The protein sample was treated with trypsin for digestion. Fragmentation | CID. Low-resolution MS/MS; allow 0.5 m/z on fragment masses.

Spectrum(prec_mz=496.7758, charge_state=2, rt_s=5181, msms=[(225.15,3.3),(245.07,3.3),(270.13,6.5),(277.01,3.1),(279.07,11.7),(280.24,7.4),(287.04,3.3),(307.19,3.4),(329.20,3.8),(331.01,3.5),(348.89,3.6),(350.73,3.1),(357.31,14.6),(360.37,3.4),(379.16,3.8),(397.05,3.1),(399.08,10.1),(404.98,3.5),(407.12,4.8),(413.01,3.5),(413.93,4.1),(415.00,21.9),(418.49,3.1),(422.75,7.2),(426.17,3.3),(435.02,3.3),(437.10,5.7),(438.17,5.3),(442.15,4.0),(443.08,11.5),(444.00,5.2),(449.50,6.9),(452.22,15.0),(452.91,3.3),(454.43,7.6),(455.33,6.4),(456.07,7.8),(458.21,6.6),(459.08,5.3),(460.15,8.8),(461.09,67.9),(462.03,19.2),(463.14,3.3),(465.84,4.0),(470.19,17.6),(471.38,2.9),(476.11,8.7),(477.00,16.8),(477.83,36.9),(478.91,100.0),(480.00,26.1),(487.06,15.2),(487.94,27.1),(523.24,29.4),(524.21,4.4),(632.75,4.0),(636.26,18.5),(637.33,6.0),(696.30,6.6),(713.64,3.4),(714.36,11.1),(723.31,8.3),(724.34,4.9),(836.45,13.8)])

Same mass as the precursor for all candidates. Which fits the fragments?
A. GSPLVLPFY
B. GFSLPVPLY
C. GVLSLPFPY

C, which is GVLSLPFPY. A count of matched b and y ions gives 3 for A, 1 for B and 10 for C.

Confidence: almost certain
Matched peaks: 270.13 is b3, 279.07 is y2, 329.20 is a4, 426.17 is y3, 452.22 is b5-H2O, 470.19 is b5, 471.38 is b5 iso1, 487.94 is precursor-H2O++, 523.24 is y4, 524.21 is y4 iso1, 636.26 is y5, 637.33 is y5 iso1, 696.30 is b7-H2O, 714.36 is b7, 723.31 is y6, 724.34 is y6 iso1, 836.45 is y7